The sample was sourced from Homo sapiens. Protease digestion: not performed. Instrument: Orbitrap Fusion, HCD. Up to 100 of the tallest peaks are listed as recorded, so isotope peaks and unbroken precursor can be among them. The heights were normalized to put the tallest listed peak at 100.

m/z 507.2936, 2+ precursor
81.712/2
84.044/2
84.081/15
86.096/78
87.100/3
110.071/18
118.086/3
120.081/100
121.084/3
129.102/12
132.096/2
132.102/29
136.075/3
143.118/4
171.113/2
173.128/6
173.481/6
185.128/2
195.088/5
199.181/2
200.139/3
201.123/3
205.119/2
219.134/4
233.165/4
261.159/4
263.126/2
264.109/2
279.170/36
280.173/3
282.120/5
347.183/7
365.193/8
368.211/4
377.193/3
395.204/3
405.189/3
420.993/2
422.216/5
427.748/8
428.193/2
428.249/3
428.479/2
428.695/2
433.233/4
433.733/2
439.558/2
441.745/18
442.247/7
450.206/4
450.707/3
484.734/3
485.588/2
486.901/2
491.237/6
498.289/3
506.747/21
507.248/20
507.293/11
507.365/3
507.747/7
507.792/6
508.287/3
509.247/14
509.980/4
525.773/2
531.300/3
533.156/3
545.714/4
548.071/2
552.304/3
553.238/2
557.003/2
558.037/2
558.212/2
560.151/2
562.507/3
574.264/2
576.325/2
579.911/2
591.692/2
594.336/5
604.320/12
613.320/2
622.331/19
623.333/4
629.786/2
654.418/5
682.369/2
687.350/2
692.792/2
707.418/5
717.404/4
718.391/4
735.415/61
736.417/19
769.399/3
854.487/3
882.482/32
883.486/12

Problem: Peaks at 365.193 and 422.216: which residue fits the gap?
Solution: The spacing of 57.023 matches glycine (G), whose residue mass is 57.021.

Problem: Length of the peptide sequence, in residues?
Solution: Peptide length = 9 residues.

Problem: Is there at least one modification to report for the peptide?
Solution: No, nothing to report.

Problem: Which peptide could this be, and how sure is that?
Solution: NLHGSILFL
Confidence: 99%

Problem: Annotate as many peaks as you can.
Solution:
  120.081 imm F
  86.096 imm L/I
  735.415 b7
  279.170 y2
  882.482 b8
  132.102 y1
  622.331 b6
  736.417 b7 isotope
  441.745 b8++
  110.071 imm H
  509.247 b5
  604.320 b6-H2O
  883.486 b8 isotope
  507.293 precursor++
  365.193 b3
  347.183 b3-H2O
  442.247 b8++ isotope
  491.237 b5-H2O
  173.128 SI-CO internal
  507.792 precursor++ isotope
  422.216 b4
  195.088 HG internal
  707.418 a7
  282.120 HGS internal
  594.336 a6
  623.333 b6 isotope
  433.233 b8-NH3++
  368.211 b7++
  718.391 b7-NH3
  717.404 b7-H2O
  261.159 y2-H2O
  121.084 imm F isotope
  201.123 SI internal
  405.189 b4-NH3
  280.173 y2 isotope
  395.204 LHGS internal
  200.139 a2
  87.100 imm L/I isotope
  498.289 precursor-H2O++
  854.487 a8
  264.109 HGS-H2O internal
  433.733 b8-NH3++ isotope

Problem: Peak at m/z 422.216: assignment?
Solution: The identity of the m/z 422.216 peak is b4: the first 4 residues (NLHG), charge 1+.

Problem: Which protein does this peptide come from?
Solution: P2Y purinoceptor 6 (P2RY6, Q15077), residues 109 to 117.

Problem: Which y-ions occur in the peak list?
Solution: y1 and y2.

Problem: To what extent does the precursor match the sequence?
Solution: The calculated value is m/z 507.2926, and the resulting error is +2.1 ppm.